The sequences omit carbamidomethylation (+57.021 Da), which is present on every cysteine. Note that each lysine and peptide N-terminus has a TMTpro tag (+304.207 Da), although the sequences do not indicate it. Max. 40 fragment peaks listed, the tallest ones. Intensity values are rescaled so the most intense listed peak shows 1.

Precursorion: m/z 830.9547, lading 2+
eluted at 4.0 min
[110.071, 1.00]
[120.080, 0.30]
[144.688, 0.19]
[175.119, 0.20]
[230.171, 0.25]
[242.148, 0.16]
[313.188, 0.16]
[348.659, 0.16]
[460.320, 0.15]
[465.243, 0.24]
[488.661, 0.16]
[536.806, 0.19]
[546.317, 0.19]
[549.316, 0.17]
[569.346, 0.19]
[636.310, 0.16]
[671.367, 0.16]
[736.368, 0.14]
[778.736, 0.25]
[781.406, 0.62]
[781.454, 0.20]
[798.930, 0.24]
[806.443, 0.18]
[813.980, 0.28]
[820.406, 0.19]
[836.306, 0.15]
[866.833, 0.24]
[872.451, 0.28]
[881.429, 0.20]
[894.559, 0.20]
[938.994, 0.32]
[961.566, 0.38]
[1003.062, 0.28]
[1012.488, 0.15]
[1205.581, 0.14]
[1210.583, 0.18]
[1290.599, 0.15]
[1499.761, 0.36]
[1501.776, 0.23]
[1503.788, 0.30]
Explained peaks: [(465.243, "b1"), (781.454, "y4"), (1210.583, "b8")]
Proposed sequence: CNTTVCLGK (prob. 90%)
Mods: only the fixed ones; Elemental formula: C57[13C]14H123N15[15N]4O21S2; Calculated monoisotopic mass: 1659.8933 Da; Error: +0.9 ppm; Explained intensity: 6%; Cleavages seen: 3 of 8; Source protein: N-terminal kinase-like protein (SCYL1, Q96KG9); Protein positions: 446-454; Taxon: Homo sapiens; Order taken from the database: N2-V5, C6-G8

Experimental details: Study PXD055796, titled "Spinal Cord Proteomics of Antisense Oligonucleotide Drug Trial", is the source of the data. The biological source of the sample is Homo sapiens. For digestion, trypsin was used. Peptides were fragmented with HCD and the spectra were recorded on Orbitrap Astral.